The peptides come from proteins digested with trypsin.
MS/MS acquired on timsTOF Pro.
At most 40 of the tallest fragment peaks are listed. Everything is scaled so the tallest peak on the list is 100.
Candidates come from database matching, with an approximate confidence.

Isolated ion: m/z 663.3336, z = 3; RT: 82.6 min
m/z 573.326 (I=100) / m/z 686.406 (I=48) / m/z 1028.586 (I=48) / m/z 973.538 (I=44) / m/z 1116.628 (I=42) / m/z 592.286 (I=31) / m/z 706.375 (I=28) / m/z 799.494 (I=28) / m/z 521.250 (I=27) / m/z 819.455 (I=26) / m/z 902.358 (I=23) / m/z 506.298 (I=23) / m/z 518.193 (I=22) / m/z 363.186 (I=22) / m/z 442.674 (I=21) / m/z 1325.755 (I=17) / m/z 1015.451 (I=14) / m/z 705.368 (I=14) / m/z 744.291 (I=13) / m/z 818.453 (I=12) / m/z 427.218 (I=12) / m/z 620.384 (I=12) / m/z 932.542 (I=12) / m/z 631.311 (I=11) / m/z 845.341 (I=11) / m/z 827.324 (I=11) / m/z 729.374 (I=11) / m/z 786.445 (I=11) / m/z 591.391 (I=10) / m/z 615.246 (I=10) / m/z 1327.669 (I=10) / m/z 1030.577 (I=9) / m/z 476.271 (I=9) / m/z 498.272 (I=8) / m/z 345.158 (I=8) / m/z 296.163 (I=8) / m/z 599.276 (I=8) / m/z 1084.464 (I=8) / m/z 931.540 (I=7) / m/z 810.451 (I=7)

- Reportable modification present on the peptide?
  Yes - propionamide on C1 and propionamide on C10.

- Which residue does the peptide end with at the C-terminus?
  It is lysine (K).

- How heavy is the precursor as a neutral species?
  That works out to 1986.979 Da: (m/z − 1.00728) × 3.

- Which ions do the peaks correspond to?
  - 345.158: int. GLC(pam)
- 363.186: y3
- 427.218: int. PLTD
- 476.271: y4
- 518.193: b4
- 573.326: y5
- 615.246: b5
- 686.406: y6
- 744.291: b6
- 799.494: y7
- 827.324: b7-H2O
- 845.341: b7
- 902.358: b8
- 973.538: y8
- 1015.451: b9

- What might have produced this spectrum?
  - C(pam)VEDPETGLC(pam)LLPLTDK, probability 0.99

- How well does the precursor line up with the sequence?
  That is an error of +7.4 ppm, since the calculated m/z is 663.3287.